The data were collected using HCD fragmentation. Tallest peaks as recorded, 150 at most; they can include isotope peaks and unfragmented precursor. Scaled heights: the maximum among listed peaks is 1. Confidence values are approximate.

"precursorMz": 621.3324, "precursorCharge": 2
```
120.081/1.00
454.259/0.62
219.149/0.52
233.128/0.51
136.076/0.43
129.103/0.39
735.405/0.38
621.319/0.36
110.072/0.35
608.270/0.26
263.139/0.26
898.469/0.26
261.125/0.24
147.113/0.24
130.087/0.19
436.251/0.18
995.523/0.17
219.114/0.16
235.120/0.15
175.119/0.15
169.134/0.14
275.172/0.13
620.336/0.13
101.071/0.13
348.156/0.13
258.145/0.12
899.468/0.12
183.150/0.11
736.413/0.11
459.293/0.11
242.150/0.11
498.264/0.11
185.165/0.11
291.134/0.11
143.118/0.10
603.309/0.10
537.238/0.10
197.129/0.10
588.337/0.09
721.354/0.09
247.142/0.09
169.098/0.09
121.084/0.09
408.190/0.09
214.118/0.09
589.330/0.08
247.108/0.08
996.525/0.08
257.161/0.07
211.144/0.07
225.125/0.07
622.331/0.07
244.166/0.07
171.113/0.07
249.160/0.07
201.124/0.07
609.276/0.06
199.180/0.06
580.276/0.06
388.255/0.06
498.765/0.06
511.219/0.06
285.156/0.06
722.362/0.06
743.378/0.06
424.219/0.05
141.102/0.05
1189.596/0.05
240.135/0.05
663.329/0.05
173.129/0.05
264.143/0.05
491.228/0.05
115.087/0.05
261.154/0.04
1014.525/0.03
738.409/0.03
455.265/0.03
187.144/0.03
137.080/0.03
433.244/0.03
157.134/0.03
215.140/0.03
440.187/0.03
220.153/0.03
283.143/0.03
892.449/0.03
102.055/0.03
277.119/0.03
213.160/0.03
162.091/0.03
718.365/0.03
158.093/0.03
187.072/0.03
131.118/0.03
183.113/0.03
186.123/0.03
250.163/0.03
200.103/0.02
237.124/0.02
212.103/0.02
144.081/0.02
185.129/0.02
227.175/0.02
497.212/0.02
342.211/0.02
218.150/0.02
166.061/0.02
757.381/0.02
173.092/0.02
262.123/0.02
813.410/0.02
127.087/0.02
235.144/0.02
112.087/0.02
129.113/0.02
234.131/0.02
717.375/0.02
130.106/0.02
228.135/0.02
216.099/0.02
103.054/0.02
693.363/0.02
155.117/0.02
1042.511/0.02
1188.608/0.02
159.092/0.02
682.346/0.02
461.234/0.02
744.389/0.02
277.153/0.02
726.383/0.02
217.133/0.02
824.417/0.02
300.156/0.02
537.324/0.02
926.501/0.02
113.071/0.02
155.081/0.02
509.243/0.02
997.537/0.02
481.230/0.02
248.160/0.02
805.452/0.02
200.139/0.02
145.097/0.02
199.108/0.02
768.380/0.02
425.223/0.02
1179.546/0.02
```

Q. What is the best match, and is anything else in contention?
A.
- FVPYFEAIQK: firm, 99%

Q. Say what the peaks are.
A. 147.113 y(1), 275.172 y(2), 388.255 y(3), 459.293 y(4), 588.337 y(5), 735.405 y(6), 898.469 y(7), 995.523 y(8), 498.264 y(8)^2, 247.142 b(2), 129.103 y(1)-H2O, 130.087 y(1)-NH3, 257.161 y(2)-H2O, 258.145 y(2)-NH3, 219.149 a(2), 348.156 internal FEA, 408.190 internal PYF, 511.219 internal YFEA, 537.238 internal PYFE, 608.270 internal PYFEA, 721.354 internal PYFEAI, 101.071 immonium Q, 102.055 immonium E, 120.081 immonium F, 136.076 immonium Y, 121.084 immonium F M+1, 130.106 y(1)-H2O M+1, 137.080 immonium Y M+1, 220.153 a(2) M+1, 498.765 y(8)^2 M+1, 609.276 internal PYFEA M+1, 722.362 internal PYFEAI M+1, 736.413 y(6) M+1, 899.468 y(7) M+1, 996.525 y(8) M+1, 997.537 y(8) M+2

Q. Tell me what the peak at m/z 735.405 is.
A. You are looking at y(6) at m/z 735.405, which corresponds to the last 6 residues (FEAIQK), charge 1+.

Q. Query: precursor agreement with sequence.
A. Referenced to the computed m/z of 621.3319, the error is +0.8 ppm.

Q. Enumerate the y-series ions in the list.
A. y1, y2, y3, y4, y5, y6, y7 and y8.